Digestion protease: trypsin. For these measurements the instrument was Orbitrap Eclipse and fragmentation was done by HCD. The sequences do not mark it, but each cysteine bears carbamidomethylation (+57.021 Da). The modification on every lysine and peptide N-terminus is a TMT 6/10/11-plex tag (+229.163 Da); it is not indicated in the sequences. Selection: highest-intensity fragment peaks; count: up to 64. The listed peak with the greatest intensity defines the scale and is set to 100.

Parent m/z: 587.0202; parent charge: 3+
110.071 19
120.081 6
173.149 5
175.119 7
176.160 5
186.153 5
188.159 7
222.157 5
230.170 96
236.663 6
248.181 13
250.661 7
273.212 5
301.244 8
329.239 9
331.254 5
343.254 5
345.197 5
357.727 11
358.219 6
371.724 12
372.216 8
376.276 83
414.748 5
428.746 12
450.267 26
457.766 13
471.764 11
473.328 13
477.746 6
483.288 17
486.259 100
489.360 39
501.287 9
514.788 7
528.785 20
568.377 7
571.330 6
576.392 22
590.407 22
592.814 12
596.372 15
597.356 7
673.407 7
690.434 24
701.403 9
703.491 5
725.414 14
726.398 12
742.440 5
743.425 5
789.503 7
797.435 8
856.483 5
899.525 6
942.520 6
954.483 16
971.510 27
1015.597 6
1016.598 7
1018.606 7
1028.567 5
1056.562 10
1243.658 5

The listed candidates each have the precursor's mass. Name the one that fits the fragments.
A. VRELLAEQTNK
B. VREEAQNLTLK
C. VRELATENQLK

Select B (VREEAQNLTLK). Count of matched b and y ions: 2 for A, 11 for B and 3 for C.

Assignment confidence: almost certain, 99%
Ion assignments:
230.170,tag ion
301.244,a1
329.239,b1
372.216,b4^2
376.276,y1
471.764,b6^2
489.360,y2
528.785,b7^2
590.407,y3
596.372,b3-H2O
597.356,b3-NH3
703.491,y4
725.414,b4-H2O
726.398,b4-NH3
743.425,b4
797.435,b5-NH3
942.520,b6
1028.567,a7
1056.562,b7
Likely interfering peptide: RNLENDVNSLK [z=3] - y3 576.392, y4 690.434, b4 742.440, y5 789.503, b5 856.483, b6 971.510